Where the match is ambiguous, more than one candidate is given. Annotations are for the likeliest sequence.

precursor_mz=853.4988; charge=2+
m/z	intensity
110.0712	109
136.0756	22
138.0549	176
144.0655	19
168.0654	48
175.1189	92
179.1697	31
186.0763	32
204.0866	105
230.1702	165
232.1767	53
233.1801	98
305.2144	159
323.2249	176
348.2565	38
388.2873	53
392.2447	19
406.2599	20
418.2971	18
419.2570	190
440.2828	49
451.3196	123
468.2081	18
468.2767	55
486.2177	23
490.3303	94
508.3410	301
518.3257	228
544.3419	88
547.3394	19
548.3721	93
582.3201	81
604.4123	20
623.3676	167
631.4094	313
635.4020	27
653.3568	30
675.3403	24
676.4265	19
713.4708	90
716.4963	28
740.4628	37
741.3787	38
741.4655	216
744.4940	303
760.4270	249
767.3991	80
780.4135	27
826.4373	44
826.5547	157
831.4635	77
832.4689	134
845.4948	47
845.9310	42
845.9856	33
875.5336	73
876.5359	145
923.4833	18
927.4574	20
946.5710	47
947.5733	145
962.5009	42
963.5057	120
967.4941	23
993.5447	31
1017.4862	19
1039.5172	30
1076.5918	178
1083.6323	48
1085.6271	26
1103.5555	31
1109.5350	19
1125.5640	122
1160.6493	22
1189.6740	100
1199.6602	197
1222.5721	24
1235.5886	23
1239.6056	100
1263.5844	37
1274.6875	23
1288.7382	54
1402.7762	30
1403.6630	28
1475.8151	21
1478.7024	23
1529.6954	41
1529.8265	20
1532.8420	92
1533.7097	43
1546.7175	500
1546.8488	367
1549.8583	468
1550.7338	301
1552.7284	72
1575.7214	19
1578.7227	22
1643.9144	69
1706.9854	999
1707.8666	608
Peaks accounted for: 110.0712 imm(H) | 305.2144 cleaved tag | 419.2570 b1 | 451.3196 y1 | 490.3303 a2 | 508.3410 y2 | 518.3257 b2 | 623.3676 y3 | 631.4094 b3 | 716.4963 a4 | 744.4940 b4 | 760.4270 y4 | 831.4635 y5 | 875.5336 b5 | 946.5710 b6 | 962.5009 y6 | 1083.6323 b7
Rank 1: [TMTpro]-NVILMAHDGK[TMTpro]
Confidence in the match: near certain
Elemental formula: C63[13C]14H130N16[15N]4O20S; Precursor error: -0.7 ppm; Bond coverage: 9 of 9; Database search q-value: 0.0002; Source protein: WD repeat-containing protein 7 (Wdr7, Q9ERH3); Protein positions: 1473-1482; Neutral mass: 1704.983 Da; Residues whose order the peaks leave open: none

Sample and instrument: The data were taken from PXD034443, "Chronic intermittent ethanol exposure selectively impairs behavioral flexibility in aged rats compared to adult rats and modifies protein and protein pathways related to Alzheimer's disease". Taxonomy: Rattus norvegicus. The sample: material: hippocampus; time: aged (70 weeks old at start); tmt mix: ethanol gavage and water gavage rats; fraction: 11. Digestion of the proteins employed trypsin. Instrument used: Q Exactive HF.